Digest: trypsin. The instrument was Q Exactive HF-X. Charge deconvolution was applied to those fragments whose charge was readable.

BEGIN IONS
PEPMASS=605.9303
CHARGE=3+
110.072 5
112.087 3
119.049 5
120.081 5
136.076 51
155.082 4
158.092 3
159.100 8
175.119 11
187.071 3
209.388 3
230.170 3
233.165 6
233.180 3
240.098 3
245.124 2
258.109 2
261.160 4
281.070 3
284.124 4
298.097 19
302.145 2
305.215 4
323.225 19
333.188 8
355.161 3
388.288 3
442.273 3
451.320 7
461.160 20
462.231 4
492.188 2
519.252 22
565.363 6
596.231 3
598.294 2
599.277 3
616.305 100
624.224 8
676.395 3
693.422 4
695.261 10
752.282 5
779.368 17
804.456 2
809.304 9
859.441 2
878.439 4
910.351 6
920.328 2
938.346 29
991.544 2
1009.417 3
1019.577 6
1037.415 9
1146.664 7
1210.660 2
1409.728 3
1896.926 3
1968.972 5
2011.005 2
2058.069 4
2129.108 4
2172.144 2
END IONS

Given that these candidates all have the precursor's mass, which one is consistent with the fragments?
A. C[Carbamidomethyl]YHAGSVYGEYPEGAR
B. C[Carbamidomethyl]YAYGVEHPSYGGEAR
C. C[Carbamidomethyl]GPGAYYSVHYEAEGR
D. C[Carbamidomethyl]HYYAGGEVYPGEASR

Answer: D

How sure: 99%
Interpreted peaks: 175.119 = y1 | 333.188 = y3 | 462.231 = y4 | 519.252 = y5 | 616.305 = y6 | 779.368 = y7 | 878.439 = y8 | 298.097 = b2 | 461.160 = b3 | 624.224 = b4 | 695.261 = b5 | 752.282 = b6 | 809.304 = b7 | 938.346 = b8 | 1037.415 = b9 | 158.092 = y1-17 | 245.124 = y2-17 | 598.294 = y6-18 | 599.277 = y6-17 | 920.328 = b8-18 | 596.231 = a4 | 910.351 = a8 | 1009.417 = a9 | 155.082 = PG internal | 187.071 = GE internal | 240.098 = GEA-18 internal | 258.109 = GEA internal | 284.124 = PGE internal | 355.161 = PGEA internal | 110.072 = Imm-H | 112.087 = Imm-R-17 | 136.076 = Imm-Y